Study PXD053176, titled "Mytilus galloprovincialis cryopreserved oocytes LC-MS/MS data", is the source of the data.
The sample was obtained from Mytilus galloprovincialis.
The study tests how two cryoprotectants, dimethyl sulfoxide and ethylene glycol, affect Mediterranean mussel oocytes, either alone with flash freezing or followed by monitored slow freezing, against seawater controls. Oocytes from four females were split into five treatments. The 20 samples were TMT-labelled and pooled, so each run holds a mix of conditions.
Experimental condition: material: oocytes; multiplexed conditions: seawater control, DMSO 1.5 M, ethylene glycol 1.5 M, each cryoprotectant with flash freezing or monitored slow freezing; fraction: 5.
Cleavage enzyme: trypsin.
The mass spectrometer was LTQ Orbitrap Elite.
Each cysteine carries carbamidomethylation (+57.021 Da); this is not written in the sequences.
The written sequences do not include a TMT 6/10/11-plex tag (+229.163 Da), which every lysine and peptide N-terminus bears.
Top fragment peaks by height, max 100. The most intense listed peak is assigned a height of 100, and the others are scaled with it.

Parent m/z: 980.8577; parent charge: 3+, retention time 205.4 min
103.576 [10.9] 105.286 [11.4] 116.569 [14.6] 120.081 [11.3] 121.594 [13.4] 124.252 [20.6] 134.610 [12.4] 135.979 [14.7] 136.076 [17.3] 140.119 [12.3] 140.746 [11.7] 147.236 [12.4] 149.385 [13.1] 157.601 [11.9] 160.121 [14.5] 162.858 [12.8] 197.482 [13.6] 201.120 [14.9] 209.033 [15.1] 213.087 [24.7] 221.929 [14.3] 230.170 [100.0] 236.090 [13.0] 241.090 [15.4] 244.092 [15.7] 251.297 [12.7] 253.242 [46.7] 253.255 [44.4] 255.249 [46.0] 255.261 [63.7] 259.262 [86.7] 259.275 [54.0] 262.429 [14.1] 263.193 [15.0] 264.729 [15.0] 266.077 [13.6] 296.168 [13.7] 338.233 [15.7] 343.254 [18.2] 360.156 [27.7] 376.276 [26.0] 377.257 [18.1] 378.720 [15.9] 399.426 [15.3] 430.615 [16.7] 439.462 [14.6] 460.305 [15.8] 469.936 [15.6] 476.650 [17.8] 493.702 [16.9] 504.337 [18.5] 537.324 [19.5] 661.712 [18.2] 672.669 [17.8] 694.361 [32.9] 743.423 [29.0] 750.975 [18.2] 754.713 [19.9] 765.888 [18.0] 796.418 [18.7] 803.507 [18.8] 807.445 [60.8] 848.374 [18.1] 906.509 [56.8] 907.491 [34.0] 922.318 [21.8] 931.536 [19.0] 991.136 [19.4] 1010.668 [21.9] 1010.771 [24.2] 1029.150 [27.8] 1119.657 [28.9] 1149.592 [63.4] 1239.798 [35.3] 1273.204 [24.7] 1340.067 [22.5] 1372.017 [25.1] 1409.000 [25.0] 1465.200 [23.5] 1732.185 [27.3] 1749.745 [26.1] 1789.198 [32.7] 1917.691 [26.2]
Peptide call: FSTEIVQDVIYAVGGSNGQIEQK [90%]
Elemental formula: C125[13C]8H212N30[15N]2O42 | Theoretical neutral mass: 2939.5646 Da | Matched intensity: 21% | Bond coverage: 7 of 22 | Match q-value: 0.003 | Protein: Influenza virus NS1A-binding protein (MGAL_10B067324, A0A8B6D1F6) | Taxon: Mytilus galloprovincialis | Order not shown by the fragments: F1-E4, Q7-D8, V9-N17, G18-E21
Fragment ions: {"230.170": "cleaved tag", "1149.592": "b8", "807.445": "b5", "906.509": "b6", "694.361": "b4", "376.276": "y1", "537.324": "a3", "931.536": "y6", "504.337": "y2", "136.076": "immonium Y", "120.081": "immonium F"}